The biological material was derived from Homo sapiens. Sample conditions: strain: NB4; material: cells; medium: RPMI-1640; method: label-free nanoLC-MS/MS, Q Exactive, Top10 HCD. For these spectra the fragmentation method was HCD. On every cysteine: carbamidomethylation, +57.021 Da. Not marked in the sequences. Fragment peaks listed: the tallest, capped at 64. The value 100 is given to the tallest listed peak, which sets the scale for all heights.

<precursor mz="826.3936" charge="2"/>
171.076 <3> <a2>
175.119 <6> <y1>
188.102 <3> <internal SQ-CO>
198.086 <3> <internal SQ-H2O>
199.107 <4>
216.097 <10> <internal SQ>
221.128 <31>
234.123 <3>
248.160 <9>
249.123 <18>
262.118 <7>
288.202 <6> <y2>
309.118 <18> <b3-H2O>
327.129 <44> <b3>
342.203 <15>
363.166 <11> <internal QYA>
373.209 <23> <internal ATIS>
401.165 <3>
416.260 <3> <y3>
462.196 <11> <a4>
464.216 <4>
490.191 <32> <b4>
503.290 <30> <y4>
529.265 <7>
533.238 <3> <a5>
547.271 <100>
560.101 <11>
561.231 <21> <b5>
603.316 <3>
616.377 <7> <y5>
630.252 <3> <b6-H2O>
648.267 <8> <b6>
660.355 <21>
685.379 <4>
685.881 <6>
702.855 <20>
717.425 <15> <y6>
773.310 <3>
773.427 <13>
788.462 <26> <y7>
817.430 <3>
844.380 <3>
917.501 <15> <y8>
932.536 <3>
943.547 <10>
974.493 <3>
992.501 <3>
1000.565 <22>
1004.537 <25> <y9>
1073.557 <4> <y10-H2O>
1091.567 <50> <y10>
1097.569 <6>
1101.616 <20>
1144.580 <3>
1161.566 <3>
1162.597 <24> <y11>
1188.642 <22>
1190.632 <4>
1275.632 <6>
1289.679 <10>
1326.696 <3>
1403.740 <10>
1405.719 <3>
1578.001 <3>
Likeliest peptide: [-17.0265]-QSQYASSEATISQLR, strong
PTMs: cyclisation to pyroglutamate on the N-terminus | Chemical formula: C69H110N20O27 | Calculated mass: 1650.7849 Da | Precursor error: -7.4 ppm | Share of listed intensity explained: 49% | Bond coverage: 12 of 14 | Source protein: Early endosome antigen 1 (EEA1, Q15075) | Position in protein: 259-273 | Measured neutral mass: 1650.773 Da | Residues the ladder does not order: Q1-Q3